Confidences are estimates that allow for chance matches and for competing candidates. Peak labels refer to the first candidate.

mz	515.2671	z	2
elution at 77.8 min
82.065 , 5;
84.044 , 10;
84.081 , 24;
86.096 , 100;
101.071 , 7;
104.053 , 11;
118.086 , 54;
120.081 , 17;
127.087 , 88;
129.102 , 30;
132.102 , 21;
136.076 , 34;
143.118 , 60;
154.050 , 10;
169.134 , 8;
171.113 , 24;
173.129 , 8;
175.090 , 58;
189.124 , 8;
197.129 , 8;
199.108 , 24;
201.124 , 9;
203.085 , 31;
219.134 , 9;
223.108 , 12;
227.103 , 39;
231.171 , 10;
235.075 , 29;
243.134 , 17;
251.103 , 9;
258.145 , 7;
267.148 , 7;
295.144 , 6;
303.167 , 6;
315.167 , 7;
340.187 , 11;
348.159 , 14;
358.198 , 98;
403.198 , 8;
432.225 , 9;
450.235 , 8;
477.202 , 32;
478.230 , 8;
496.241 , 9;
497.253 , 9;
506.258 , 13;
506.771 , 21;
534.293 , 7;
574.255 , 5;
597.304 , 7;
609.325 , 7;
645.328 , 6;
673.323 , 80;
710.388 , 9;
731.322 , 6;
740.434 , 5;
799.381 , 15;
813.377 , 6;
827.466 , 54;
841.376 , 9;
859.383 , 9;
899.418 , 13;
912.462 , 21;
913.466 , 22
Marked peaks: [(118.086, "y1"), (219.134, "y2"), (496.241, "y4"), (609.325, "y5"), (171.113, "b2"), (258.145, "b3"), (534.293, "b5"), (201.124, "y2-H2O"), (315.167, "y3-H2O"), (478.230, "y4-H2O"), (403.198, "b4-H2O"), (143.118, "a2"), (506.258, "prec-H2O++"), (86.096, "imm L/I"), (136.076, "imm Y")]
Peptide call: GLSYIYNTV
Estimated confidence: 0.99
Modified residues: none
Elemental formula: C48H72N10O15
Explained intensity: 27%
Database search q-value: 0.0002
Neutral mass: 1028.520 Da
Looks chimeric with: SM(+15.99)LEPVPEL [z=2] - y1 132.102, b2 235.075, b3 348.159, y3 358.198, b4 477.202, b5 574.255, b6 673.323, b8 899.418

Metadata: Sampled organism(s): Homo sapiens. The study characterises the HLA class I immunopeptidome of an Ewing sarcoma cell line expressing HLA-A*02:01 to find presented epitopes of the tumour-associated antigen LOXHD1. Cells were analysed before and after interferon gamma exposure, and the eluted peptides were fractionated into pools before LC-MS. Sample conditions: run type: fraction series; strain: SK-N-MC expressing HLA-A*02:01; material: cells; health: Ewing sarcoma; treatment: interferon gamma; dose: 100 IU/mL; time: 24 h; extract: HLA class I peptides (bb7.2 immunoprecipitation); fraction: 1. The workflow contained no protease digestion step. These are HCD spectra acquired on Orbitrap Fusion.